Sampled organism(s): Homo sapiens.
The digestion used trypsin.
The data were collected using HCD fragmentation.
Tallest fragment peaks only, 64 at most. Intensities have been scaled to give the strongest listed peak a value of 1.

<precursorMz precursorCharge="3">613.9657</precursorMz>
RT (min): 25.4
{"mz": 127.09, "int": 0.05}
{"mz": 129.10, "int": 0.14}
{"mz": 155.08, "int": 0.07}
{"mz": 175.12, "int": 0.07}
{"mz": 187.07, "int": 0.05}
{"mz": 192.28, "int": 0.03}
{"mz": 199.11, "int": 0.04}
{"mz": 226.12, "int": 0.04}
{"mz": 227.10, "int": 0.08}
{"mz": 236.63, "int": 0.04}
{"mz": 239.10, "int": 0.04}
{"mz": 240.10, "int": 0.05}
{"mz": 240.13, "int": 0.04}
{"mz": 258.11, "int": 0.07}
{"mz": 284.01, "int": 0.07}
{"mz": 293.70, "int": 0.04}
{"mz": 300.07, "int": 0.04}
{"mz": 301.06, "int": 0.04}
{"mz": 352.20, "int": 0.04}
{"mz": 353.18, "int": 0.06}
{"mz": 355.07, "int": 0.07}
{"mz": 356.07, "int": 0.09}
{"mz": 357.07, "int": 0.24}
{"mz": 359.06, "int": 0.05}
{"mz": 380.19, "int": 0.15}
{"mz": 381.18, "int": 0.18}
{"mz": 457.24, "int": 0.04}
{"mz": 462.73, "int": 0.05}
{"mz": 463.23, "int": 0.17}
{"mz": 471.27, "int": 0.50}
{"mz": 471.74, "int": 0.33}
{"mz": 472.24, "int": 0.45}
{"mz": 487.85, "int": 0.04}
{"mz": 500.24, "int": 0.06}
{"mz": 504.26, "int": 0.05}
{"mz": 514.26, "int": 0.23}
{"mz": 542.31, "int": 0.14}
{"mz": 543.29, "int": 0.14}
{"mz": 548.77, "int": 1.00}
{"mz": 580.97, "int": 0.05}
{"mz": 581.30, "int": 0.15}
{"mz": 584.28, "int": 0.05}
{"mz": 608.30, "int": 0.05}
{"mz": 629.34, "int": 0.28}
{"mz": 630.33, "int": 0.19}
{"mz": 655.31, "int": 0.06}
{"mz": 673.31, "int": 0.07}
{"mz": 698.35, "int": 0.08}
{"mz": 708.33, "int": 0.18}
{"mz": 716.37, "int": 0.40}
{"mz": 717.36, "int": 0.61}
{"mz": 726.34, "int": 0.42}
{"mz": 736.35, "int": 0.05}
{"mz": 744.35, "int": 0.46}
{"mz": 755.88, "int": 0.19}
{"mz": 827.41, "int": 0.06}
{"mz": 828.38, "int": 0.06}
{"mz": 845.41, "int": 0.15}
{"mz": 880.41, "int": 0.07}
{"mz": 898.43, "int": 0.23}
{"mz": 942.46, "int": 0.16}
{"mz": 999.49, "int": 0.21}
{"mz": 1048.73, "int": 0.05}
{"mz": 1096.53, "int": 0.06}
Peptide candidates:
  ETGKGEAAPGPQ[Deamidated]SSAPAQR, probable
Calculated monoisotopic mass: 1838.8759 Da
Mass error: -0.3 ppm
Backbone bonds with an ion: 10 of 18
Protein: Protein phosphatase 1 regulatory subunit 15A (PPP1R15A, O75807)
Position in protein: 278-296
Organism: Homo sapiens
Measured neutral mass: 1838.875 Da
Order not shown by the fragments: E1-A7, P16-Q18
What each peak is:
- 127.09: int(PG-CO)
- 155.08: int(PG)
- 175.12: y1
- 187.07: int(GE)
- 199.11: int(PQ[Deamidated]-CO)
- 226.12: int(APG)
- 227.10: int(PQ[Deamidated])
- 240.10: int(GEA-H2O)
- 240.13: int(AAP)
- 258.11: int(GEA)
- 381.18: int(PGPQ[Deamidated])
- 462.73: y9-H2O²⁺
- 471.27: y4
- 471.74: y9²⁺
- 500.24: y10²⁺
- 542.31: y5
- 548.77: y11²⁺
- 584.28: y12²⁺
- 608.30: prec-NH3³⁺
- 629.34: y6
- 655.31: b7-H2O
- 673.31: b7
- 698.35: y7-H2O
- 716.37: y7
- 726.34: b8-H2O
- 744.35: b8
- 828.38: y8-NH3
- 845.41: y8
- 880.41: b10-H2O
- 898.43: b10
- 942.46: y9
- 999.49: y10
- 1096.53: y11